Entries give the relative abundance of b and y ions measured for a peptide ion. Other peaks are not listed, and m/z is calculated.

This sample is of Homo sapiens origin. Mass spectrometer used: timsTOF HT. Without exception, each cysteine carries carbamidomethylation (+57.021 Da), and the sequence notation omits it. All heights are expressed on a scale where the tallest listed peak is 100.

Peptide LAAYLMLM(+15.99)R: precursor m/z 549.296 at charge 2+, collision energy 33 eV
(256.1656, 40) (b3)
(322.1544, 16) (y2)
(419.2289, 26) (b4)
(435.2384, 27) (y3)
(532.3130, 15) (b5)
(566.2789, 23) (y4)
(663.3535, 21) (b6)
(679.3630, 37) (y5)
(842.4263, 47) (y6)
(913.4634, 100) (y7)
(984.5005, 22) (y8)

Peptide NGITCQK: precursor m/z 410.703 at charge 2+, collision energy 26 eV
(275.1714, 4) (y2)
(285.1557, 11) (b3)
(386.2034, 6) (b4)
(435.2020, 38) (y3)
(536.2497, 100) (y4)
(546.2341, 3) (b5)
(649.3338, 41) (y5)
(706.3552, 34) (y6)

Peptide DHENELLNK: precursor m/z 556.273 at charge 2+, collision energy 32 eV
(253.0931, 34) (b2)
(261.1557, 45) (y2)
(374.2398, 19) (y3)
(382.1357, 45) (b3)
(487.3239, 25) (y4)
(496.1786, 67) (b4)
(616.3665, 21) (y5)
(625.2213, 100) (b5)
(730.4094, 45) (y6)
(738.3053, 68) (b6)
(851.3893, 39) (b7)
(859.4520, 40) (y7)
(965.4323, 24) (b8)
(996.5109, 13) (y8)